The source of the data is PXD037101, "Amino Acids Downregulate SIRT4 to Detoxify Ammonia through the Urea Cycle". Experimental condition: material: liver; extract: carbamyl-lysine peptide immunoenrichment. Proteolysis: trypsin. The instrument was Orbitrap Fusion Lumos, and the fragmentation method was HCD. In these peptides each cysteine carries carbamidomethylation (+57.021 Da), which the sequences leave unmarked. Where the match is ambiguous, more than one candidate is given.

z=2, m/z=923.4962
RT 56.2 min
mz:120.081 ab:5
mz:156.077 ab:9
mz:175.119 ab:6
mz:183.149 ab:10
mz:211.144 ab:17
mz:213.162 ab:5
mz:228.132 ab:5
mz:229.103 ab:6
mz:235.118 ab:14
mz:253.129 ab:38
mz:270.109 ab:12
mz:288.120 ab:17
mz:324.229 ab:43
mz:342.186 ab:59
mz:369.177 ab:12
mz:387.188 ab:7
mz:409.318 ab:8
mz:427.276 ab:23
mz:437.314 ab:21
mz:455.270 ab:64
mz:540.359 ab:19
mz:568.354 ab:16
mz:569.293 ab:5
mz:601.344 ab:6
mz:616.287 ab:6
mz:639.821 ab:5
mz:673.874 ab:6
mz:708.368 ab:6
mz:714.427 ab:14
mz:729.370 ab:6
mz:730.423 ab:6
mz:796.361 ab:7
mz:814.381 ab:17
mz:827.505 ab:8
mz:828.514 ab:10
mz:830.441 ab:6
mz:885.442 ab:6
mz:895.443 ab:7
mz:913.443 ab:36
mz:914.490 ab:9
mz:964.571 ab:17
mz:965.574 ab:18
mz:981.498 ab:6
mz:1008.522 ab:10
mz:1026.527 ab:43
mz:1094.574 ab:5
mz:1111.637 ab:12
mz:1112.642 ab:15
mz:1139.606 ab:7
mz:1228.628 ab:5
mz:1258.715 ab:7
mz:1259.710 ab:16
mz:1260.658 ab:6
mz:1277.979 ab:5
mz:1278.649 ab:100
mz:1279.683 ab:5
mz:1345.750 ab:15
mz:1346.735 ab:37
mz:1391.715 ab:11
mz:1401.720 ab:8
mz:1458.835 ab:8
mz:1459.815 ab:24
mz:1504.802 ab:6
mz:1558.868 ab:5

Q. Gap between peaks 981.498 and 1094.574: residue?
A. The peaks are 113.076 apart, matching leucine or isoleucine (L/I) with residue mass 113.084.

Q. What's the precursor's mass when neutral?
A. Multiplying (m/z − 1.00728) by 2 gives a neutral mass of 1844.978 Da.

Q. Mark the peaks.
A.
| m/z | ion |
|---|---|
| 156.08 | y1 +H |
| 253.13 | y2 +P |
| 708.37 | y7 |
| 981.50 | y9 +SW |
| 1094.57 | y10 +L |
| 1278.65 | y12 +PS |
| 639.82 | y12 2+ |
| 1391.72 | y13 +I |
| 1504.80 | y14 +L |
| 229.10 | b2 +MP |
| 342.19 | b3 +I |
| 455.27 | b4 +L |
| 568.35 | b5 +I |
| 235.12 | y2-H2O |
| 1260.66 | y12-H2O |
| 427.28 | a4 |
| 540.36 | a5 |
| 914.49 | precursor-H2O 2+ |
| 324.23 | int PIL |
| 437.31 | int PILI |

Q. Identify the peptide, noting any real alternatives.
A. MPILIPSLSWGGEVIPH (secure)

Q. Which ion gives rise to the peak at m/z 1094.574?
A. The ion y10 gives the peak at m/z 1094.574; it corresponds to the last 10 residues (LSWGGEVIPH), charge 1+.

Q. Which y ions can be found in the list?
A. y1, y2, y7, y9, y10, y12, y13 and y14.

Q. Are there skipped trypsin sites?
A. It has none.

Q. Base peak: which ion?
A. The ion observed at m/z 1278.649 is y12. It represents the last 12 residues (PSLSWGGEVIPH), charge 1+.